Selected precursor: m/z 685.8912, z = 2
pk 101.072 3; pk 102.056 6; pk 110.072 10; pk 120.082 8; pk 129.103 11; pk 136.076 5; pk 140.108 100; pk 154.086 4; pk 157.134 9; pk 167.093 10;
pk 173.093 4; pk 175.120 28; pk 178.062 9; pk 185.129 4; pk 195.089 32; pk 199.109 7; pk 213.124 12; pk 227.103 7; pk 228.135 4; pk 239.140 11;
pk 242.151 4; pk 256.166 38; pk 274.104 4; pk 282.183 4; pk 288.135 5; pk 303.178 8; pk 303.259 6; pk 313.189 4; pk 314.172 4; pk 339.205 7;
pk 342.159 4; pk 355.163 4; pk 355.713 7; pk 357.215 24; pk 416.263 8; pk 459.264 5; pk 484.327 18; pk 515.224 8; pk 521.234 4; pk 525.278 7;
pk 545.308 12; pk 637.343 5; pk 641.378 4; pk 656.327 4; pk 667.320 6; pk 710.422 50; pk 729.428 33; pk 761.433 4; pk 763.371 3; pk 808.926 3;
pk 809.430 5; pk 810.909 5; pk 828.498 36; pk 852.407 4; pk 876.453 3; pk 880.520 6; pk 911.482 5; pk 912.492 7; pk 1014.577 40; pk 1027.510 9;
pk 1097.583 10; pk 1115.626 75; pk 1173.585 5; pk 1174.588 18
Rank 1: AK[+56.0262]TWVK[+56.0262]ELQR
Confidence: 90%
PTMs: propionylation on K2 and propionylation on K6
Elemental formula: C63H103N17O17
Error: -2.9 ppm
Share of listed intensity explained: 43%
Source protein: Ras-related protein Rab-5B (RAB5B, P61020)
Taxon: Homo sapiens
Fragment matches: 101.072 -> imm. Q | 102.056 -> imm. E | 175.120 -> y1 | 239.140 -> b2-NH3 | 242.151 -> LQ internal | 256.166 -> b2 | 288.135 -> TW internal | 303.178 -> y2 | 314.172 -> K[+56.0262]E internal | 339.205 -> b3-H2O | 357.215 -> b3 | 416.263 -> y3 | 545.308 -> y4 | 641.378 -> y9-H2O^2 | 729.428 -> y5 | 828.498 -> y6 | 1014.577 -> y7 | 1115.626 -> y8

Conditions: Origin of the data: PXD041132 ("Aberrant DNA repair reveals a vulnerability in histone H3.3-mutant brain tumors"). Source organism: Homo sapiens. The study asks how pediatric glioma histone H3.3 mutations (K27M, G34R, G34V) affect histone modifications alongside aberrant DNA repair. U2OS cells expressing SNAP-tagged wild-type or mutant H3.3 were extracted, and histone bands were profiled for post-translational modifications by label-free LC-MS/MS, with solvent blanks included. Conditions of this sample: strain: U2OS; material: cells (histone gel bands from total extract). Proteins were digested with trypsin. Acquisition: HCD on Q Exactive HF.